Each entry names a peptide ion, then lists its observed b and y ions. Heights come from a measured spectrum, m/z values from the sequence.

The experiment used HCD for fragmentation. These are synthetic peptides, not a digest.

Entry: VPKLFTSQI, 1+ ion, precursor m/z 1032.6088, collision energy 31
197.1284 ... 28 = b2
260.1605 ... 9 = y2
325.2234 ... 52 = b3
347.1925 ... 9 = y3
438.3075 ... 100 = b4
448.2402 ... 9 = y4
585.3759 ... 78 = b5
595.3086 ... 13 = y5
686.4236 ... 60 = b6
708.3926 ... 7 = y6
773.4556 ... 40 = b7
836.4876 ... 13 = y7
901.5142 ... 52 = b8
933.5404 ... 48 = y8

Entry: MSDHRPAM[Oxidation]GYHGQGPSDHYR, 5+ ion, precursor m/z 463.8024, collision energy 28
175.1190 ... 30 = y1
219.0798 ... 23 = b2
238.1242 ... 68 = y3++
295.6377 ... 7 = y4++
314.1370 ... 7 = b5++
334.1067 ... 7 = b3
338.1823 ... 77 = y2
385.1760 ... 30 = y10+++
387.6801 ... 49 = y6++
416.1908 ... 88 = y7++
433.8501 ... 7 = b11+++
439.5304 ... 4 = y11+++
452.8572 ... 5 = b12+++
458.5376 ... 16 = y12+++
471.6996 ... 37 = b8++
475.2412 ... 100 = y3
480.2201 ... 98 = y8++
495.5435 ... 12 = b13+++
500.2104 ... 21 = b9++
508.7309 ... 63 = y9++
514.5506 ... 18 = b14+++
563.5793 ... 28 = y15+++
577.2603 ... 33 = y10++
581.7421 ... 7 = b10++
590.2681 ... 32 = y4
614.2545 ... 19 = b17+++
615.6130 ... 14 = y16+++
627.2668 ... 5 = b5
661.2993 ... 37 = y17+++
677.3002 ... 72 = y5
678.7822 ... 5 = b12++
687.3027 ... 14 = y12++
774.3529 ... 44 = y6
831.3744 ... 81 = y7
1016.4544 ... 14 = y9

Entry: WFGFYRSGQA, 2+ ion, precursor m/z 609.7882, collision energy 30
334.1550 ... 9 = b2
391.1765 ... 6 = b3
501.2350 ... 2 = b8++
518.2681 ... 4 = y5
681.3315 ... 14 = y6
828.3999 ... 13 = y7
857.4093 ... 1 = b6
885.4213 ... 100 = y8
944.4413 ... 1 = b7
1032.4897 ... 35 = y9

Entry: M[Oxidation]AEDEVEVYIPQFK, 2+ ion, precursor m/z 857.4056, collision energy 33
147.1128 ... 3 = y1
219.0798 ... 18 = b2
294.1812 ... 15 = y2
348.1224 ... 11 = b3
422.2398 ... 3 = y3
463.1493 ... 8 = b4
519.2925 ... 100 = y4
592.1919 ... 7 = b5
632.3766 ... 9 = y5
691.2603 ... 3 = b6
795.4399 ... 9 = y6
820.3029 ... 3 = b7
894.5084 ... 6 = y7
919.3713 ... 3 = b8
1023.5510 ... 11 = y8
1082.4347 ... 1 = b9
1122.6194 ... 5 = y9
1251.6620 ... 2 = y10
1366.6890 ... 3 = y11
1495.7314 ... 2 = y12

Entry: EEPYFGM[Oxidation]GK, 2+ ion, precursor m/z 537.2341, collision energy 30
147.1128 ... 3 = y1
204.1343 ... 6 = y2
259.0925 ... 12 = b2
351.1697 ... 2 = y3
408.1911 ... 100 = y4
555.2595 ... 38 = y5
718.3229 ... 21 = y6
815.3756 ... 36 = y7

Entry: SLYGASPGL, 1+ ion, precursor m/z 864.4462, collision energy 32
189.1234 ... 6 = y2
201.1234 ... 8 = b2
286.1761 ... 100 = y3
364.1867 ... 5 = b3
373.2082 ... 30 = y4
421.2082 ... 6 = b4
492.2453 ... 5 = b5
579.2773 ... 3 = b6
664.3301 ... 2 = y7

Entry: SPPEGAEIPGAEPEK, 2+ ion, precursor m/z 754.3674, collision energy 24
185.0921 ... 75 = b2
282.1448 ... 9 = b3
373.2082 ... 36 = y3
411.1874 ... 20 = b4
468.2089 ... 7 = b5
502.2508 ... 7 = y4
539.2460 ... 17 = b6
573.2878 ... 2 = y5
630.3093 ... 3 = y6
662.3250 ... 97 = y13++
668.2886 ... 16 = b7
710.8514 ... 100 = y14++
727.3621 ... 100 = y7
781.3727 ... 50 = b8
840.4462 ... 18 = y8
969.4888 ... 17 = y9
1006.4840 ... 3 = b11
1040.5259 ... 11 = y10
1097.5474 ... 27 = y11
1135.5266 ... 11 = b12
1226.5900 ... 11 = y12
1323.6427 ... 99 = y13
1361.6219 ... 2 = b14

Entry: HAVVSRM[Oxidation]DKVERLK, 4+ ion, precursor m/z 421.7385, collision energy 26
147.1128 ... 9 = y1
209.1033 ... 36 = b2
308.1717 ... 9 = b3
322.7081 ... 45 = y5++
380.5378 ... 27 = b10+++
386.7556 ... 27 = y6++
407.2401 ... 9 = b4
456.7214 ... 36 = b8++
459.5941 ... 9 = y11+++
475.5858 ... 18 = b12+++
492.6169 ... 45 = y12+++
513.2805 ... 9 = b13+++
516.2960 ... 100 = y13+++
520.7689 ... 36 = b9++
545.3406 ... 55 = y4
644.4090 ... 27 = y5
688.8876 ... 18 = y11++

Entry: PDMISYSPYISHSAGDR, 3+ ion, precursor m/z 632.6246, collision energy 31
175.1190 ... 21 = y1
213.0870 ... 100 = b2
321.6513 ... 6 = y6++
344.1275 ... 76 = b3
347.1674 ... 7 = y3
365.1674 ... 8 = y7++
418.2045 ... 9 = y4
421.7094 ... 7 = y8++
457.2115 ... 8 = b4
503.2411 ... 9 = y9++
505.2365 ... 27 = y5
544.2435 ... 4 = b5
551.7675 ... 83 = y10++
595.2834 ... 54 = y11++
642.2954 ... 25 = y6
676.8151 ... 12 = y12++
707.3069 ... 2 = b6
720.3311 ... 40 = y13++
729.3275 ... 69 = y7
776.8732 ... 11 = y14++
794.3389 ... 3 = b7
842.4115 ... 33 = y8
891.3917 ... 2 = b8
899.9069 ... 5 = y16++
1005.4749 ... 12 = y9
1054.4550 ... 3 = b9
1102.5276 ... 53 = y10
1189.5596 ... 19 = y11
1352.6229 ... 5 = y12
1439.6550 ... 8 = y13

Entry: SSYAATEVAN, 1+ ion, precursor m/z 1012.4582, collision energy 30
133.0608 ... 34 = y1
338.1347 ... 100 = b3
409.1718 ... 55 = b4
480.2089 ... 74 = b5
581.2566 ... 55 = b6
710.2991 ... 57 = b7

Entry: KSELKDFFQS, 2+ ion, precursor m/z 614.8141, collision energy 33
106.0499 ... 22 = y1
216.1343 ... 28 = b2
234.1084 ... 69 = y2
345.1768 ... 19 = b3
424.7292 ... 16 = b7++
458.2609 ... 72 = b4
498.2635 ... 47 = b8++
562.2928 ... 50 = b9++
586.3559 ... 34 = b5
701.3828 ... 25 = b6
771.3672 ... 44 = y6
848.4512 ... 47 = b7
884.4512 ... 31 = y7
995.5197 ... 100 = b8
1013.4938 ... 31 = y8
1100.5259 ... 50 = y9

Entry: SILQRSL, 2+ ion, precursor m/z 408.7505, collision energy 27
132.1019 ... 4 = y1
201.1234 ... 21 = b2
308.6925 ... 14 = y5++
314.2074 ... 2 = b3
375.2350 ... 5 = y3
503.2936 ... 26 = y4
598.3671 ... 1 = b5
616.3777 ... 100 = y5
685.3992 ... 2 = b6
729.4617 ... 1 = y6

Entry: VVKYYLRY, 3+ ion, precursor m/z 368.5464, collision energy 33
182.0812 ... 10 = y1
199.1441 ... 2 = b2
338.1823 ... 5 = y2
451.2664 ... 20 = y3
453.2476 ... 7 = y6++
614.3297 ... 54 = y4
777.3930 ... 100 = y5
905.4880 ... 9 = y6